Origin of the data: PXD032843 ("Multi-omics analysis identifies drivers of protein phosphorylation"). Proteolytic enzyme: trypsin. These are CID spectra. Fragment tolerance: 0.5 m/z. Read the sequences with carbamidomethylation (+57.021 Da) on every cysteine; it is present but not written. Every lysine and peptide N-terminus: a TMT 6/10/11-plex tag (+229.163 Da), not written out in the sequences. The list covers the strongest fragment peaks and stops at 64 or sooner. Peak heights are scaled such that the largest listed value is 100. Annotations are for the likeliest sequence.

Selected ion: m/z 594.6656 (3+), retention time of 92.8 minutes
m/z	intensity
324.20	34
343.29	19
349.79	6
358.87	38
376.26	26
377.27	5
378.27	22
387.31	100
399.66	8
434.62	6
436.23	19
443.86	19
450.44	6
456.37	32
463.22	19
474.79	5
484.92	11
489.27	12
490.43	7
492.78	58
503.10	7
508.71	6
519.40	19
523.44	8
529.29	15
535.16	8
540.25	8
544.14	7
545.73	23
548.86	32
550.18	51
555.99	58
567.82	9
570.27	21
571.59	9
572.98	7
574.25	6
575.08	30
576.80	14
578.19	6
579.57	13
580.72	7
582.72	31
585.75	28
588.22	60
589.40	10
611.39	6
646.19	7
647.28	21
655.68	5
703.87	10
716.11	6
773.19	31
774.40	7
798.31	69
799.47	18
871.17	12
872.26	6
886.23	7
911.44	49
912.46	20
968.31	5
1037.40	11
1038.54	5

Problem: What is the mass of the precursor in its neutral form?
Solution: Take the m/z, subtract 1.00728, multiply what remains by 3, and you get 1780.975 Da.

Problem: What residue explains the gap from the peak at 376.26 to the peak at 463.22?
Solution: The gap comes to 86.96. The residue that fits is serine (S), residue mass 87.03.

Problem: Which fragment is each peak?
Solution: 387.31 -> y6-98^2+, 798.31 -> b6, 588.22 -> b4, 492.78 -> y7^2+, 550.18 -> y3, 911.44 -> b7, 324.20 -> y4^2+, 456.37 -> b7^2+, 548.86 -> y9-98^2+ or y8^2+, 376.26 -> y1, 570.27 -> b4-18, 647.28 -> y4, 912.46 -> b7 M+1, 519.40 -> b9-98^2+, 463.22 -> y2, 443.86 -> y7-98^2+, 436.23 -> y6^2+, 799.47 -> b6 M+1, 489.27 -> b3, 871.17 -> y6, 484.92 -> b8^2+, 589.40 -> b4 M+1, 703.87 -> b12^2+, 567.82 -> b10-98^2+, 399.66 -> b6^2+, 540.25 -> y8-18^2+, 611.39 -> b11-98^2+, 872.26 -> y6 M+1, 377.27 -> y1 M+1

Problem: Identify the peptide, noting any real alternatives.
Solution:
1. ASTVPIIGS[Phospho]PSSK - secure, 99%

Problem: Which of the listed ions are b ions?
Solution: b3, b4, b6, b7, b8 and b12.

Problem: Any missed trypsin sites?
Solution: Count: 0.

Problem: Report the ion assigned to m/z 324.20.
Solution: Ion y4^2+ is the peak at m/z 324.20: the last 4 residues (PSSK), charge 2+.

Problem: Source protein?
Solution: Protein FAM13A (Fam13a, Q8BGI4), residues 518 to 530.